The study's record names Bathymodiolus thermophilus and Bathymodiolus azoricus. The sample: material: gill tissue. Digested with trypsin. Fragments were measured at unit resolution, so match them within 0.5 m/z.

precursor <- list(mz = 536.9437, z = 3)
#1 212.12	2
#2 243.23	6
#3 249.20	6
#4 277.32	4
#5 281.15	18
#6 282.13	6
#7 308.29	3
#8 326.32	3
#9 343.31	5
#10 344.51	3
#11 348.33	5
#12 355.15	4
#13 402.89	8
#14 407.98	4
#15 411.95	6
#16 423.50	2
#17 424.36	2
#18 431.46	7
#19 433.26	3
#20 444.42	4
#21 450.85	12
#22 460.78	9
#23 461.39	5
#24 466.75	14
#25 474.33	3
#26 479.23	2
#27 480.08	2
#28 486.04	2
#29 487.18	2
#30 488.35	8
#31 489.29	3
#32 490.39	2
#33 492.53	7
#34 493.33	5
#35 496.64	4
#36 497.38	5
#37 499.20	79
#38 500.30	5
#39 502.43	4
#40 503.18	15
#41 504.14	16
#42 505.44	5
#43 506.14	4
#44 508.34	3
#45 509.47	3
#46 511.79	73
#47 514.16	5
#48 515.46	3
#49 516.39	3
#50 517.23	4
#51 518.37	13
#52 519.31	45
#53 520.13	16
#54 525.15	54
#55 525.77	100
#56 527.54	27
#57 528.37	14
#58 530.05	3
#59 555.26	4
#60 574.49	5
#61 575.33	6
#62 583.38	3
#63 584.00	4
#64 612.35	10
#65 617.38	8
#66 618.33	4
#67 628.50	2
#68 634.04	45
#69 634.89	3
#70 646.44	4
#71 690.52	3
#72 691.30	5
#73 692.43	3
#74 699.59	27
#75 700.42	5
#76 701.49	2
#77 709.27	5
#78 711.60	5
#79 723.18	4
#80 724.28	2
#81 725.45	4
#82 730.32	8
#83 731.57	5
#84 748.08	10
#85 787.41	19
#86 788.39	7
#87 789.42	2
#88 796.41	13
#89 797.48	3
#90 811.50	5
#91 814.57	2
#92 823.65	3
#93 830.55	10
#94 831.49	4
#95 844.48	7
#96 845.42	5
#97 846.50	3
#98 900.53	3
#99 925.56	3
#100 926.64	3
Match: NPMTQHLGLENAGVK (99%)
Modifications: none
Chemical formula: C68H113N21O22S
Bonds covered: 8 of 14
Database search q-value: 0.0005
Observed mass: 1607.809 Da
Peak identities:
mz,ion
488.35,y5
617.38,y6
787.41,y8
900.53,y9
450.85,y9++
519.31,y10++
634.04,y12++
699.59,y13++
466.75,y13+++
748.08,y14++
499.20,y14+++
212.12,b2
709.27,b6
489.29,y5 iso1
788.39,y8 iso1